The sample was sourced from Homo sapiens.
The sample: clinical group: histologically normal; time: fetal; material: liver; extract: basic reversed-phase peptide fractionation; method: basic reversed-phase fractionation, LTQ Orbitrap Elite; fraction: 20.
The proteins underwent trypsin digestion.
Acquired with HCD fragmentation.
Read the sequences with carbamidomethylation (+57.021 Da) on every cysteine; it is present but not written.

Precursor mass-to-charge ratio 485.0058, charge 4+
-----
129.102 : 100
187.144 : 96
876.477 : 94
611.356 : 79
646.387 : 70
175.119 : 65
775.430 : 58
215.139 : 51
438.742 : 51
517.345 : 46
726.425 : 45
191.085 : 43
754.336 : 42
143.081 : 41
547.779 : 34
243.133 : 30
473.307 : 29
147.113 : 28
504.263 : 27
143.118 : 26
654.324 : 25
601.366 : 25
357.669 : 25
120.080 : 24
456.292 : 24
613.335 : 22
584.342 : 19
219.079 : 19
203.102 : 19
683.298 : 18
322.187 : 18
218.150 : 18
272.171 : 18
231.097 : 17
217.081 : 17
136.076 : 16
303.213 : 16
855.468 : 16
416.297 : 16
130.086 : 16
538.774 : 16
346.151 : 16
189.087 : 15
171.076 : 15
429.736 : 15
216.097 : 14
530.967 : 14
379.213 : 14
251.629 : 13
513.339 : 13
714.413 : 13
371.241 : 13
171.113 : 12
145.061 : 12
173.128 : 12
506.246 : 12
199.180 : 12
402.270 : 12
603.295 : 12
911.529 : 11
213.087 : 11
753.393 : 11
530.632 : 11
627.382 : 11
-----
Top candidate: TLKGLNSESMTEETLKR, probability 99%
Taxon: Homo sapiens; Precursor neutral mass: 1935.994 Da
Fragment annotation:
143.118	int(GL-CO)
171.113	int(GL)
175.119	y1
187.144	a2
189.087	int(SE-CO)
191.085	int(SM-CO)
203.102	int(TE-CO)
213.087	int(TE-H2O)
215.139	b2
217.081	int(SE)
219.079	int(SM)
231.097	int(TE)
303.213	y2
379.213	y6-H2O++
416.297	y3
429.736	y7-H2O++
438.742	y7++
504.263	y8++
513.339	b5
517.345	y4
538.774	y9-H2O++
547.779	y9++
603.295	y10-H2O++
627.382	b6
646.387	y5
714.413	b7
775.430	y6
876.477	y7